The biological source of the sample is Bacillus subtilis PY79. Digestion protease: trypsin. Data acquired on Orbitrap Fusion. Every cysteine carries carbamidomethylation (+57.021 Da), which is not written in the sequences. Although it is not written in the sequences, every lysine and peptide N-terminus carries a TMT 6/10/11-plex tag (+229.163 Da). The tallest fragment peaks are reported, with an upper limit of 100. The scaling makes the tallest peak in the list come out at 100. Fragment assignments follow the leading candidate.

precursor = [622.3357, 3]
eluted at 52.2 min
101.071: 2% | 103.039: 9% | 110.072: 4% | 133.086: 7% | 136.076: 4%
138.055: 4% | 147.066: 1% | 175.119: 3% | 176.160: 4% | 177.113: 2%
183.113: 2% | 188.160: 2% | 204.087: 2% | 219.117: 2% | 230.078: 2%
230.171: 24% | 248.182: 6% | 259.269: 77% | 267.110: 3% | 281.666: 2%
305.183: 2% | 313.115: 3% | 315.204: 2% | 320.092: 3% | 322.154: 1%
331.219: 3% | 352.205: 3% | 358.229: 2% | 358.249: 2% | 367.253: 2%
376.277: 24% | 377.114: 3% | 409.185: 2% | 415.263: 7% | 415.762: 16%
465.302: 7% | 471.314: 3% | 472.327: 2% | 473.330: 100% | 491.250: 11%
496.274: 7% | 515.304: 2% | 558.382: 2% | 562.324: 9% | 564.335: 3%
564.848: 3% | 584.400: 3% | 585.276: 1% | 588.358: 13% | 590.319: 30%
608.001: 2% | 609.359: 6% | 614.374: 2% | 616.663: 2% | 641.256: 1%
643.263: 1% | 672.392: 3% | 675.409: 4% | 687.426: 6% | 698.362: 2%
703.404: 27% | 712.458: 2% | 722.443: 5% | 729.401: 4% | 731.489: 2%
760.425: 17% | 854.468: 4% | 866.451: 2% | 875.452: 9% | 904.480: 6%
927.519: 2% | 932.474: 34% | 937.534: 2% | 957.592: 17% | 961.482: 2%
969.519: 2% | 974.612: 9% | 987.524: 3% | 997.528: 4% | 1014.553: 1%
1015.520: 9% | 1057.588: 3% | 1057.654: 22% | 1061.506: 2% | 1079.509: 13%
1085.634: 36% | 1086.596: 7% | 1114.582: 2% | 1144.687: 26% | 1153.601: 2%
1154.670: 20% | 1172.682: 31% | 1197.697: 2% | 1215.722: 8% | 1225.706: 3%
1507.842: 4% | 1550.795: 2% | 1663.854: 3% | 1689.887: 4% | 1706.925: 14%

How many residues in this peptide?
13 residues in total.

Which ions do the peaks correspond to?
376.28 -> y1 +K, 473.33 -> y2 +P, 588.36 -> y3 +D, 687.43 -> y4 +V, 331.22 -> b1 +T, 491.25 -> b2 +C, 590.32 -> b3 +V, 703.40 -> b4 +I, 760.43 -> b5 +G, 875.45 -> b6 +N(+0.98), 932.47 -> b7 +G, 1079.51 -> b8 +M(+15.99), 1061.51 -> b8-H2O, 1114.58 -> b9-CH4SO, 562.32 -> a3, 675.41 -> a4, 904.48 -> a7, 616.66 -> parent-NH3³⁺, 230.08 -> internal GN(+0.98)G, 320.09 -> internal N(+0.98)GM(+15.99), 377.11 -> internal GN(+0.98)GM(+15.99), 230.17 -> intact tag

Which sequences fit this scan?
* TCVIGN(+0.98)GM(+15.99)VVDPK | very strong, 99%

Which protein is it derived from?
Adenylosuccinate synthetase (purA, P29726), residues 65 to 77.

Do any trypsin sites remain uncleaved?
Missed cleavages: none.

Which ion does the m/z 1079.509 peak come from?
The peak at m/z 1079.509 is assigned to b8, which represents the first 8 residues (TCVIGNGM), charge 1+.